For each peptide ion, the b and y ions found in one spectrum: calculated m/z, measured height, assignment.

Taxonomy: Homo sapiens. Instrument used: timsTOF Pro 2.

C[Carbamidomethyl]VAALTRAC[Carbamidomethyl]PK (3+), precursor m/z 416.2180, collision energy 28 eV
244.166 (0.87) y2
260.106 (0.93) b2
366.695 (0.07) y6 2+
404.196 (0.56) y3
458.755 (1.00) y8 2+
494.274 (0.81) y9 2+
543.808 (1.00) y10 2+
732.382 (0.41) y6
843.451 (0.41) b8
845.466 (0.89) y7
916.503 (0.42) y8
987.540 (0.44) y9

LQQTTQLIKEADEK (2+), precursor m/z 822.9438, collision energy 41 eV
276.155 (1.00) y2
370.208 (0.42) b3
391.182 (0.56) y3
462.219 (0.29) y4
471.256 (0.39) b4
591.262 (0.34) y5
700.362 (0.41) b6
719.357 (0.44) y6
813.446 (0.37) b7
832.441 (0.55) y7
926.531 (0.53) b8
945.525 (0.50) y8
1073.584 (0.57) y9
1174.631 (0.30) y10
1183.668 (0.13) b10
1254.705 (0.13) b11
1275.679 (0.24) y11
1369.732 (0.20) b12
1403.738 (0.30) y12
1498.775 (0.14) b13

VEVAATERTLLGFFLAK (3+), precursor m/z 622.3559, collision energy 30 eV
229.118 (0.19) b2
328.187 (0.18) b3
331.234 (0.18) y3
399.224 (0.20) b4
478.302 (0.15) y4
682.392 (0.31) y6
698.403 (0.33) y12 2+
700.351 (0.16) b7
733.922 (0.35) y13 2+
769.440 (0.53) y14 2+
795.476 (0.25) y7
818.975 (1.00) y15 2+
883.496 (0.24) y16 2+
908.560 (0.14) y8
957.500 (0.15) b9
1240.690 (0.02) b12
1387.758 (0.16) b13

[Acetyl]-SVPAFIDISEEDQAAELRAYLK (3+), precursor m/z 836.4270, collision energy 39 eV
326.171 (0.52) b3
397.208 (0.49) b4
517.803 (0.47) y9 2+
544.277 (0.44) b5
581.833 (0.25) y10 2+
650.398 (0.23) y5
657.361 (0.47) b6
703.867 (0.46) y12 2+
763.482 (0.44) y6
768.389 (0.42) y13 2+
772.388 (0.64) b7
811.905 (0.42) y14 2+
868.447 (0.35) y15 2+
885.472 (0.47) b8
892.525 (0.31) y7
925.960 (0.50) y16 2+
963.562 (0.31) y8
972.504 (0.27) b9
982.502 (1.00) y17 2+
1034.599 (0.18) y9
1056.036 (0.90) y18 2+
1091.555 (0.29) y19 2+
1140.081 (0.85) y20 2+
1230.589 (0.33) b11
1277.685 (0.21) y11
1406.727 (0.19) y12
1535.770 (0.25) y13

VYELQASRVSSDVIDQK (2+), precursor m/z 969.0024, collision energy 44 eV
275.171 (1.00) y2
390.198 (0.77) y3
392.182 (0.99) b3
503.282 (0.96) y4
505.266 (0.71) b4
602.351 (0.68) y5
891.442 (0.98) y8
990.510 (0.57) y9
1046.563 (0.52) b9
1133.595 (0.34) b10
1220.627 (0.52) b11
1233.643 (0.47) y11
1304.680 (0.39) y12
1547.806 (0.75) b14
1662.833 (0.29) b15

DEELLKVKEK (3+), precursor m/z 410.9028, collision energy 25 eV
276.155 (0.50) y2
372.753 (0.71) y6 2+
374.119 (0.56) b3
404.250 (0.81) y3
503.319 (0.39) y4
558.337 (1.00) y9 2+
631.414 (0.37) y5
744.498 (0.55) y6

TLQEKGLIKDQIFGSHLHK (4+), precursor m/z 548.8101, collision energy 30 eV
397.256 (0.94) y3
591.307 (0.84) y10 2+
621.347 (0.74) y5
627.856 (0.97) b11 2+
678.368 (0.28) y6
770.441 (1.00) b7
825.437 (0.69) y7
898.489 (0.63) b16 2+
938.521 (0.65) y8
955.031 (0.31) b17 2+